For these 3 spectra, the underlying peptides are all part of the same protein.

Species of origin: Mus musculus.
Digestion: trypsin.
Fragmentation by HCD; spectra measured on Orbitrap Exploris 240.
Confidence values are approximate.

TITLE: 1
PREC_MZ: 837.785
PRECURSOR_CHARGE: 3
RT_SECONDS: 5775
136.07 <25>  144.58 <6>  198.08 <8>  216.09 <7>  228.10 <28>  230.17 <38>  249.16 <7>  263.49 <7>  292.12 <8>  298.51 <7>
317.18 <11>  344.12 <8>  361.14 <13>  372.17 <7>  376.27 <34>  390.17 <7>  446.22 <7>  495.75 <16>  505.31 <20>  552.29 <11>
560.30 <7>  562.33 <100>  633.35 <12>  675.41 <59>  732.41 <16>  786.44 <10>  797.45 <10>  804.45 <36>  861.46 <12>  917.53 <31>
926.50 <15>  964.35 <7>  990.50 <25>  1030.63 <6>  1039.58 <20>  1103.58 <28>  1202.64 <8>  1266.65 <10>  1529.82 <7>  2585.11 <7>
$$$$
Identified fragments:
mz,ion
376.27,y1
505.31,y2
562.33,y3
675.41,y4
804.45,y5
917.53,y6
633.35,b3
317.18,b3++
732.41,b4
861.46,b5
990.50,b6
495.75,b6++
1103.58,b7
552.29,b7++
1266.65,b8
786.44,y5-H2O
797.45,b5-CH4SO
926.50,b6-CH4SO
1039.58,b7-CH4SO
1202.64,b8-CH4SO
198.08,internal-QS-H2O
216.09,internal-QS
292.12,internal-YQ
372.17,internal-EEL
136.07,Y immonium
230.17,cleaved tag
Call: M[+15.9949]K[+229.1629]QVEELYQSLLELGEK[+229.1629]
Estimated probability: 99%

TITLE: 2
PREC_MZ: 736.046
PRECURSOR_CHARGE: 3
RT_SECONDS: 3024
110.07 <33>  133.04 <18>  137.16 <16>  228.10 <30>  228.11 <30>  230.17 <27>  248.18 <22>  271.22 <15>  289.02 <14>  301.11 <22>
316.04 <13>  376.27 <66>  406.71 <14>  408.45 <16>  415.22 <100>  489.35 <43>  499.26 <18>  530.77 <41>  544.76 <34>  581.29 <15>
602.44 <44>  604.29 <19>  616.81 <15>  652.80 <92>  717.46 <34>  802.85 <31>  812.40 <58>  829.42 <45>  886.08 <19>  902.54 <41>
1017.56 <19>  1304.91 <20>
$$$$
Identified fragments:
mz,ion
376.27,y1
489.35,y2
602.44,y3
717.46,y4
902.54,y6
1017.56,y7
829.42,b5
415.22,b5++
544.76,b7++
652.80,b9++
802.85,b12++
812.40,b5-NH3
406.71,b5-NH3++
301.11,internal-N[+0.9840]GQ
133.04,C(cam) immonium
230.17,cleaved tag
Call: [+229.1629]-DRVNDVC[+57.0215]TN[+0.9840]GQDLIK[+229.1629]
Estimated probability: 99%

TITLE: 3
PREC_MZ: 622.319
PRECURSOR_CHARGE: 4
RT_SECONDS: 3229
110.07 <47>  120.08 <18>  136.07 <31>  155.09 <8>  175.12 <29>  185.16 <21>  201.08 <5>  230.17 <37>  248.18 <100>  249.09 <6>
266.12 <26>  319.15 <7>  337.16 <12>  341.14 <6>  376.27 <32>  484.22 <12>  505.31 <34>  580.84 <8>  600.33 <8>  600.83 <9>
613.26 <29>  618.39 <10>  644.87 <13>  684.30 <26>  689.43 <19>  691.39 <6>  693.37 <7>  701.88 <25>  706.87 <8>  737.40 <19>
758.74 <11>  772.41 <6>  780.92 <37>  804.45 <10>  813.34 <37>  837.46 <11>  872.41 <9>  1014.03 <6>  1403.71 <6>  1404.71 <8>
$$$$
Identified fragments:
mz,ion
376.27,y1
505.31,y2
618.39,y3
689.43,y4
804.45,y5
580.84,y8++
644.87,y9++
701.88,y10++
737.40,y11++
780.92,y12++
837.46,y13++
266.12,b2
337.16,b3
484.22,b4
613.26,b5
684.30,b6
813.34,b7
693.37,y10-NH3++
772.41,y12-NH3++
249.09,b2-NH3
319.15,b3-H2O
201.08,internal-EA
110.07,H immonium
120.08,F immonium
230.17,cleaved tag
Call: HQAFEAELSANQSRIDALEK[+229.1629]
Estimated probability: 99%

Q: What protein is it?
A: Spectrin alpha chain, non-erythrocytic 1 (Sptan1, P16546).